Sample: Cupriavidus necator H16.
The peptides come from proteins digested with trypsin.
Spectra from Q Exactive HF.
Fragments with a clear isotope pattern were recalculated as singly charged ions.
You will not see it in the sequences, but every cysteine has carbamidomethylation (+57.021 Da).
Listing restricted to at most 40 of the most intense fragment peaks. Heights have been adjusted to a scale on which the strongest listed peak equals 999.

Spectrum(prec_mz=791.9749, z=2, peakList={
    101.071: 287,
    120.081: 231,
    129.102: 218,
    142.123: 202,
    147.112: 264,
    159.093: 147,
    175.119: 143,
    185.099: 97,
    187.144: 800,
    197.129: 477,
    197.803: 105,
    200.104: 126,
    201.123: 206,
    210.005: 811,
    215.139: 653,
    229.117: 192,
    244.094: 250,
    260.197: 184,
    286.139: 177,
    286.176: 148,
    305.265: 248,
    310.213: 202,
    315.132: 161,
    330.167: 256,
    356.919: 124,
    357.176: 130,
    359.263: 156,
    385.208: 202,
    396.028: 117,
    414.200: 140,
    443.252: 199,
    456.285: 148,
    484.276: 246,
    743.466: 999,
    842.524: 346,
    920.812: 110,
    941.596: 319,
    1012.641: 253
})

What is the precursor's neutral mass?
The value is 1581.935 Da, the product of (m/z − 1.00728) and 2.

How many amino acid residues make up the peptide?
Peptide length = 15 residues.

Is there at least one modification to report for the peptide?
No, none.

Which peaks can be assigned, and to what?
147.11 y(1), 260.20 y(2), 359.26 y(3), 743.47 y(7), 842.52 y(8), 941.60 y(9), 1012.64 y(10), 215.14 b(2), 443.25 b(4), 129.10 y(1)-H2O, 197.13 b(2)-H2O, 310.21 b(3)-H2O, 187.14 a(2), 200.10 internal QA, 201.12 internal LD-CO, 229.12 internal LD, 244.09 internal DQ, 286.14 internal PTS, 286.18 internal SVV, 315.13 internal DQA, 330.17 internal TLD, 357.18 internal LDQ, 385.21 internal VPTS, 414.20 internal DQAV, 484.28 internal PTSVV, 101.07 imm(Q)

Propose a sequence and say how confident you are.
LTLDQAVVPTSVVLK (prob. 99%)

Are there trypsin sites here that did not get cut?
The peptide contains none.

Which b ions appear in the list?
b2 and b4.

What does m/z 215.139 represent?
Identity of m/z 215.139: b(2) - the first 2 residues (LT), charge 1+.

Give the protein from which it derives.
serine-type D-Ala-D-Ala carboxypeptidase (dac, Q0KEW8), residues 89 to 103.